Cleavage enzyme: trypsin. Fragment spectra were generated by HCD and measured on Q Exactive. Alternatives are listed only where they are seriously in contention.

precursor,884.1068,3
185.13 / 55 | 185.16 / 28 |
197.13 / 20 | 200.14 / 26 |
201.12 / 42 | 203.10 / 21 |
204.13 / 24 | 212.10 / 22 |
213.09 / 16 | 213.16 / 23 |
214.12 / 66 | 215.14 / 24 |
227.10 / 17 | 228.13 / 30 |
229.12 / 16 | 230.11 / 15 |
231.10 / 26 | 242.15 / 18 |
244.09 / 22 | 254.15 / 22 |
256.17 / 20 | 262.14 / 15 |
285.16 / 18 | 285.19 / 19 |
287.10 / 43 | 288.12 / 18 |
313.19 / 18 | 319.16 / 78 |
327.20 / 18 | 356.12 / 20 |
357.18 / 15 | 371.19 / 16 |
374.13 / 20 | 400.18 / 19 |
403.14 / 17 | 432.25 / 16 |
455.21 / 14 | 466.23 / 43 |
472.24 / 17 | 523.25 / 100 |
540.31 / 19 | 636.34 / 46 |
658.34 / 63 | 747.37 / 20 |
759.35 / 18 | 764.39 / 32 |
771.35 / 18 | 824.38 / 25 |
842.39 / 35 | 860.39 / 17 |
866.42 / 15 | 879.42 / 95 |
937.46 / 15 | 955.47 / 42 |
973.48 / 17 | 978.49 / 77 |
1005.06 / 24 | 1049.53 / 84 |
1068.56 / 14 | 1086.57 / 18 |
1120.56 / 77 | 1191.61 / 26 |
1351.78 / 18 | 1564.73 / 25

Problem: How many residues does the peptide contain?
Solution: 28 residues.

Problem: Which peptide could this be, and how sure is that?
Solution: ALADTDATTIIGGGDSAAAVN(deam)QLGFGDK (confidence 98%)

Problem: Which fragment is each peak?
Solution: b2 at 185.13, TI-H2O internal at 197.13, TT internal at 203.10, SAA-H2O internal at 212.10, AAA internal at 214.12, TI internal at 215.14, IGG internal at 228.13, SAA internal at 230.11, QL internal at 242.15, N(deam)Q internal at 244.09, b3 at 256.17, y2 at 262.14, IGGG internal at 285.16, GGGD internal at 287.10, ADT internal at 288.12, AAAV internal at 313.19, y3 at 319.16, N(deam)QL internal at 357.18, b4 at 371.19, ADTD internal at 403.14, y4 at 466.23, b5 at 472.24, y5 at 523.25, y6 at 636.34, y7-NH3 at 747.37, b8 at 759.35, y7 at 764.39, b9-H2O at 842.39, b9 at 860.39, y8 at 879.42, y20-H2O^2+ at 937.46, b10-H2O at 955.47, b10 at 973.48, y9 at 978.49, y10 at 1049.53, b11-H2O at 1068.56, b11 at 1086.57, y11 at 1120.56, y12 at 1191.61, y17 at 1564.73

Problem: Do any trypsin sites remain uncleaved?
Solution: Zero missed sites.

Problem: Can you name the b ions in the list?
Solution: b2, b3, b4, b5, b8, b9, b10 and b11.